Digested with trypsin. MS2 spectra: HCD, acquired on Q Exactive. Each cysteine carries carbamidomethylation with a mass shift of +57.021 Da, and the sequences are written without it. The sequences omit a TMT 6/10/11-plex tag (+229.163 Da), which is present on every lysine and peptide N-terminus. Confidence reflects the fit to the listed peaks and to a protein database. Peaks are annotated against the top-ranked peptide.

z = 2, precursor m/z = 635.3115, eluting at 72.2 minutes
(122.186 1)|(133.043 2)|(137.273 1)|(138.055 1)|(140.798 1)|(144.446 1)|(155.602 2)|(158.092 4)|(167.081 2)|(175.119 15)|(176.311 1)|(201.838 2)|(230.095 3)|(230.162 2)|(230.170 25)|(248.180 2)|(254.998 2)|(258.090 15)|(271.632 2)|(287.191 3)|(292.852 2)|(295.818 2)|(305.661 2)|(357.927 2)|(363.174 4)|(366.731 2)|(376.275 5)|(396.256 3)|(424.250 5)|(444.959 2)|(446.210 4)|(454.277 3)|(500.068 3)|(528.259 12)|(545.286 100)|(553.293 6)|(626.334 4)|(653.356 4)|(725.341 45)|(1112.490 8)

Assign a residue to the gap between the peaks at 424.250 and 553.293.
Between the peaks lies a gap of 129.043, matching glutamate (E), for which the residue mass is 129.043.

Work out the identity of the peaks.
y1 +R = 175.12; y4 +PCL = 545.29; b1 +G = 287.19; b2 +H = 424.25; b3 +E = 553.29; b4++ +G = 305.66; b5 +D = 725.34; b5++ = 363.17; y1-NH3 = 158.09; y4-NH3 = 528.26; a2 = 396.26; internal-PC-CO = 230.10; internal-PC = 258.09; immonium C(cam) = 133.04; tag ion = 230.17

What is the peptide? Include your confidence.
GHEGDPCLR [0.95]

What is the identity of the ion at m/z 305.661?
It is b4++ at m/z 305.661: the first 4 residues (GHEG), charge 2+.

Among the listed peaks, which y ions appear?
y1 and y4.

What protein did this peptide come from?
Dickkopf-related protein 2 (DKK2, Q9UBU2), residues 177 to 185.

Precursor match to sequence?
Theoretical m/z = 635.3140, thus error = -3.9 ppm.